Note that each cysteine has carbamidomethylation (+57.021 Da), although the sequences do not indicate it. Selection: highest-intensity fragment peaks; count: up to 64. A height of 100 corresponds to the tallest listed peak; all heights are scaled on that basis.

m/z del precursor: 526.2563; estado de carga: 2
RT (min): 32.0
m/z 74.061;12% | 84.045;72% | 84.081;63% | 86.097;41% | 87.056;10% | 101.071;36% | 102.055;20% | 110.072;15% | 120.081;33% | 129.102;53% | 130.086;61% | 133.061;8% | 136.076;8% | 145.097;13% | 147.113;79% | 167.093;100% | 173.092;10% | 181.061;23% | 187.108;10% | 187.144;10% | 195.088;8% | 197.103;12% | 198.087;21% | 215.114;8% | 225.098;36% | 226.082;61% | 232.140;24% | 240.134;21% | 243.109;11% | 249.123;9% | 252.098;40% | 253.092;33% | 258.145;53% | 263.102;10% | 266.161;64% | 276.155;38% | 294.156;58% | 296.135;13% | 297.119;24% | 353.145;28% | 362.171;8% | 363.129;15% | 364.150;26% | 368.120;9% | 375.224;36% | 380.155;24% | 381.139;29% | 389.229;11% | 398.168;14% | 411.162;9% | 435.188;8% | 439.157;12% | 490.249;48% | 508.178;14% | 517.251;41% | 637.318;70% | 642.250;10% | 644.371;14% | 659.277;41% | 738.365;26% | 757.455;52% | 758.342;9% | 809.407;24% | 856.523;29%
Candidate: QNATFDVEK, secure, 99%
Modifications: none | Molecular formula: C45H70N12O17 | Mass error: -0.1 ppm | Intensity explained: 59% | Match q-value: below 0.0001 | Observed mass: 1050.498 Da | Order not shown by the fragments: Q1-N2
Annotated peaks: 147.113: y1, 276.155: y2, 375.224: y3, 490.249: y4, 637.318: y5, 738.365: y6, 809.407: y7, 243.109: b2, 129.102: y1-H2O, 130.086: y1-NH3, 258.145: y2-H2O, 225.098: b2-H2O, 226.082: b2-NH3, 296.135: b3-H2O, 297.119: b3-NH3, 398.168: b4-NH3, 659.277: b6-H2O, 758.342: b7-H2O, 101.071: a1, 215.114: a2, 517.251: parent-H2O++, 145.097: int AT-CO, 173.092: int AT, 249.123: int TF, 263.102: int FD, 362.171: int FDV, 364.150: int TFD, 435.188: int ATFD, 74.061: imm. T, 84.045: imm. E-H2O, 84.081: imm. K-NH3, 87.056: imm. N, 102.055: imm. E, 120.081: imm. F

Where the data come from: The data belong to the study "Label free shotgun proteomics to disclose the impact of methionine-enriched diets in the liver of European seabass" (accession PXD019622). Sample from Dicentrarchus labrax. Sample conditions: material: liver; time: 85 days of feeding. Proteins were proteolysed with trypsin. These spectra were measured on Q Exactive.